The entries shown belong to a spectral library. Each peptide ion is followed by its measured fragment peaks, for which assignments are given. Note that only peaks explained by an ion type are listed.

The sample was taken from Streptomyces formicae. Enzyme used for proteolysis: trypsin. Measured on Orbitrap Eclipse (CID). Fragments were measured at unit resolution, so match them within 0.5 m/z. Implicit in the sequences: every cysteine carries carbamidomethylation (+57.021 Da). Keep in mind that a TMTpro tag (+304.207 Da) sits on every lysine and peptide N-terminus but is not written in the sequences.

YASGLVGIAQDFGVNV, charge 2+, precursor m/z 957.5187
468.3 , 8 [b1]
539.3 , 7 [b2]
632.3 , 6 [y6-18]
778.4 , 12 [y7]
796.6 , 25 [b5]
797.4 , 9 [b5 isotope]
849.5 , 55 [y8]
895.5 , 60 [b6]
934.5 , 6 [b7-18]
1002.5 , 8 [y10-17]
1019.5 , 24 [y10]
1065.7 , 100 [b8]
1136.7 , 26 [b9]
1264.8 , 19 [b10]
1526.8 , 7 [b12]
Assignment confidence: 99%

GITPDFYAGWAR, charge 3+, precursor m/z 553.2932
246.2 , 9 [y2]
362.2 , 11 [b1 or y6^2]
432.2 , 19 [y3]
435.7 , 9 [y7^2]
468.3 , 60 [b6^2]
475.3 , 16 [b2]
489.3 , 100 [y4]
532.8 , 4 [y9-18^2]
541.0 , 23 [b7-18^2]
541.7 , 86 [y9^2]
558.3 , 9 [b3-18]
560.3 , 66 [y5]
561.3 , 17 [y5 isotope]
576.4 , 81 [b3]
577.4 , 13 [b3 isotope]
585.4 , 88 [b8^2]
592.5 , 5 [y10^2]
613.8 , 21 [b9^2]
706.9 , 12 [b10^2]
723.4 , 32 [y6]
724.4 , 8 [y6 isotope]
742.4 , 11 [b11^2]
788.5 , 22 [b5]
789.4 , 4 [b5 isotope]
870.5 , 5 [y7]
935.5 , 41 [b6]
936.5 , 13 [b6 isotope]
1082.5 , 4 [y9]
1083.5 , 3 [y9 isotope]
1226.6 , 3 [b9]
Assignment confidence: 99%

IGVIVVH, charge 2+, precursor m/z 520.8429
156.1 , 14 [y1]
237.1 , 4 [y2-18]
255.1 , 16 [y2]
354.2 , 6 [y3]
418.2 , 3 [b1]
467.3 , 2 [y4]
511.9 , 18 [precursor-18^2]
574.4 , 10 [b3]
687.5 , 32 [b4]
786.6 , 62 [b5]
885.7 , 100 [b6]
886.6 , 6 [b6 isotope]
Assignment confidence: 99%